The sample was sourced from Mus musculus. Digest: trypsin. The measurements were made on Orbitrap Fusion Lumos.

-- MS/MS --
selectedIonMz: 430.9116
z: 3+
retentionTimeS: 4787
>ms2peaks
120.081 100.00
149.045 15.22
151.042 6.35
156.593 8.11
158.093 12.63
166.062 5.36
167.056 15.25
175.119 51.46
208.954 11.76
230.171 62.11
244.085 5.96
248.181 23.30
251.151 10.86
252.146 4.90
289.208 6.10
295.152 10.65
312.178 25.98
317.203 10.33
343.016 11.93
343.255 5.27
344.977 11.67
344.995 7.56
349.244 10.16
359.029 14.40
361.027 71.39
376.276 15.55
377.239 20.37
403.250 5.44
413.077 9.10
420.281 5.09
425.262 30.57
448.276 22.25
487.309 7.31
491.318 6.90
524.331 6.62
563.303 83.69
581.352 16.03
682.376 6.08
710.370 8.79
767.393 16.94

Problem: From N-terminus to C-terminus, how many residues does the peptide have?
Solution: Residue count: 9.

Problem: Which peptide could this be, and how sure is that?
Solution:
- (tmt)-FADFGVLHR [high, 99%]

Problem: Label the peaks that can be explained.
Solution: y1 at 175.119, y2 at 312.178, y2++ at 156.593, y3 at 425.262, y4 at 524.331, y5 at 581.352, b1 at 377.239, b2 at 448.276, b3 at 563.303, b4 at 710.370, b5 at 767.393, y1-NH3 at 158.093, y2-NH3 at 295.152, a1 at 349.244, a2 at 420.281, a4 at 682.376, internal-LH at 251.151, immonium F at 120.081, cleaved tag at 230.171